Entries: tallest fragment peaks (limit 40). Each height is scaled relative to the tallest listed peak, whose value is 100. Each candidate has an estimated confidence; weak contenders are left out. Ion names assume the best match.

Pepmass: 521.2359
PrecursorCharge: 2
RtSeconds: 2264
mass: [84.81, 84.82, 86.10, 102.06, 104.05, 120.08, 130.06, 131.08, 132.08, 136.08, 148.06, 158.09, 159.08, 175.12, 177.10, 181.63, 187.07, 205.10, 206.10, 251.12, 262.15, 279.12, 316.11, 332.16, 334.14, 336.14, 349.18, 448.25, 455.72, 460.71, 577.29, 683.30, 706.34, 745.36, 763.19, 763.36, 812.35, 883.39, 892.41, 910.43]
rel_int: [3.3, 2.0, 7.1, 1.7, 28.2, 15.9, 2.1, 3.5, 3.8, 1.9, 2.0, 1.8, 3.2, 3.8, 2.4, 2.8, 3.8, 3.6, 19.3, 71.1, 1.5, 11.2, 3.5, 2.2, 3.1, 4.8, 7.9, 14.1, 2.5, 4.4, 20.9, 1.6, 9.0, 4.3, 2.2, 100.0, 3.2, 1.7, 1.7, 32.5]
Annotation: 763.36 y7 | 251.12 a2 | 910.43 y8 | 104.05 M immonium | 577.29 y5 | 120.08 F immonium | 448.25 y4 | 279.12 b2 | 706.34 y6 | 349.18 y3 | 336.14 b3 | 175.12 y1 | 187.07 internal-GE | 205.10 internal-FG | 316.11 internal-GEE | 159.08 internal-GE-CO | 334.14 internal-FGE | 455.72 y8^2+ | 177.10 internal-FG-CO | 332.16 y3-NH3 | 158.09 y1-NH3 | 892.41 y8-H2O | 102.06 E immonium | 262.15 y2
Top hit: MFGEEVSSR
Conf.: very strong
Monoisotopic mass: 1040.4597 Da | Error: -2.3 ppm | Matched intensity: 84% | Backbone bonds with an ion: 8 of 8 | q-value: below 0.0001

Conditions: Species sampled: Arabidopsis thaliana. The sample: genotype: DCS1 overexpression (YFP tag); treatment: immunoprecipitation bait DCS1 (YFP tag). Proteolysis: trypsin. MS instrument: Orbitrap Fusion | fragmentation: HCD.